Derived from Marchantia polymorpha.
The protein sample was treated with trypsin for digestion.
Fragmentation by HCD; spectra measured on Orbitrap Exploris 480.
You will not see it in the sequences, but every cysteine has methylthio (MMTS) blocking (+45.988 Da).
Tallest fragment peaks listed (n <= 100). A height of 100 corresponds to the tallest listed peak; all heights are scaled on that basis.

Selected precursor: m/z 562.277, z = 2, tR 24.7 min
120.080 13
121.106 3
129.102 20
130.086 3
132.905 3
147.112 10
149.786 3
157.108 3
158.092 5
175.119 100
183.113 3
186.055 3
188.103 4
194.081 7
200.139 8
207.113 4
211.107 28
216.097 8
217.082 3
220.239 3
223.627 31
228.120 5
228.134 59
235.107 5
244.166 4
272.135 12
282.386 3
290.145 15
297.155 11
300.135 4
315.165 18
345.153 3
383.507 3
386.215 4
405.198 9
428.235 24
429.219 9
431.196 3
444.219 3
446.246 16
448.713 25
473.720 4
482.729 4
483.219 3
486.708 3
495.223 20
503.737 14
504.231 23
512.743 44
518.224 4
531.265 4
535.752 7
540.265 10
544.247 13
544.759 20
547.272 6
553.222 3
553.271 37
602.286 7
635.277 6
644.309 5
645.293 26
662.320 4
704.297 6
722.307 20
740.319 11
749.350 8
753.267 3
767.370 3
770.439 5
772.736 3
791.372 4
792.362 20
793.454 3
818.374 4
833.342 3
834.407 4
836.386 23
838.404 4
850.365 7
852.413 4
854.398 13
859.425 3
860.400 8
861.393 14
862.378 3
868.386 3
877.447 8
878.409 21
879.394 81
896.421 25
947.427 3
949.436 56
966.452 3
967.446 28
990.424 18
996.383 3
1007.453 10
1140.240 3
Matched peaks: 175.12 -> y1 +R, 290.15 -> y2 +D, 446.25 -> y3 +R, 662.32 -> y5 +TD, 405.20 -> y6(2+) +F, 896.42 -> y7 +S, 448.71 -> y7(2+), 512.74 -> y8(2+) +Q, 228.13 -> b2 +VQ, 315.17 -> b3 +S, 834.41 -> b7, 949.44 -> b8 +D, 157.11 -> y1-H2O, 158.09 -> y1-NH3, 272.14 -> y2-H2O, 428.24 -> y3-H2O, 429.22 -> y3-NH3, 544.25 -> y4-NH3, 644.31 -> y5-H2O, 645.29 -> y5-NH3, 791.37 -> y6-H2O, 792.36 -> y6-NH3, 878.41 -> y7-H2O, 879.39 -> y7-NH3, 1007.45 -> y8-NH3, 503.74 -> y8-H2O(2+), 504.23 -> y8-NH3(2+), 211.11 -> b2-NH3, 297.16 -> b3-H2O, 444.22 -> b4-H2O, 200.14 -> a2, 553.27 -> parent-H2O(2+), 188.10 -> int(QS-CO), 207.11 -> int(SF-CO), 216.10 -> int(QS), 217.08 -> int(TD), 235.11 -> int(SF), 120.08 -> imm(F)
Suggested sequence: VQSFTDRDR [99%]
PTMs: none
Formula: C46H74N16O17
Monoisotopic mass: 1122.5418 Da
Cleavages seen: 7 of 8
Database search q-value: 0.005
Precursor neutral mass: 1122.539 Da